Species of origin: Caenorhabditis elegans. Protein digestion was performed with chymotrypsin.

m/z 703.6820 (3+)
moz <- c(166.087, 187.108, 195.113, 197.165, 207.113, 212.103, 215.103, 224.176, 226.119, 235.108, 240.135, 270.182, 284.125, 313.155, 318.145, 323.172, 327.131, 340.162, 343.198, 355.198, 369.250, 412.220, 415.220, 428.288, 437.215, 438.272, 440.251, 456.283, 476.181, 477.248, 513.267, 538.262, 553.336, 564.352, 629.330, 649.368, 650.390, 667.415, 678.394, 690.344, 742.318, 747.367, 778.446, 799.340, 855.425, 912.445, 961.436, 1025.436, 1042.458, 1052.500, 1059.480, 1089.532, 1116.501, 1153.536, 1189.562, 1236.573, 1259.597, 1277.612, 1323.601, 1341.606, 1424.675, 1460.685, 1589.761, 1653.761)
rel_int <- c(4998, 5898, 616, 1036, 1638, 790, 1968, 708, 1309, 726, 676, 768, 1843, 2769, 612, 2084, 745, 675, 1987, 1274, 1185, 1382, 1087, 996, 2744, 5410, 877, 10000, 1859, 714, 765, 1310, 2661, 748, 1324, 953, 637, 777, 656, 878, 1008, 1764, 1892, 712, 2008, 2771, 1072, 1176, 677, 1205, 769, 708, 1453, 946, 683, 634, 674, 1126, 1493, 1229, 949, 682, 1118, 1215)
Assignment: DVKLPPQNTGM[Oxidation]GPEKTSFF
How sure: near certain
Mods: oxidation on M11
Formula: C94H145N23O30S
Theoretical neutral mass: 2108.0248 Da
Mass error: -0.3 ppm
Matched intensity: 70%
Species: Caenorhabditis elegans
Neutral mass: 2108.024 Da
Cleavage: one end was not made by the enzyme
Interpreted peaks: y1+ (166.087); a2+ (187.108); PP internal (195.113); SF-CO internal (207.113); b2+ (215.103); PQ internal (226.119); SF internal (235.108); GPE internal (284.125); y2+ (313.155); PPQ internal (323.172); PQN internal (340.162); b3+ (343.198); PEK internal (355.198); GPEK internal (412.220); a4+ (428.288); PPQN internal (437.215); b4-H2O+ (438.272); b4+ (456.283); PPQNT internal (538.262); b5+ (553.336); y5+ (629.330); b6+ (650.390); PEKTSF internal (690.344); b7+ (778.446); y7+ (855.425); y8+ (912.445); y9-NH3+ (1042.458); y10-CH4SO+ (1052.500); y9+ (1059.480); y10+ (1116.501); y15-CH4SO+ (1589.761); y15+ (1653.761)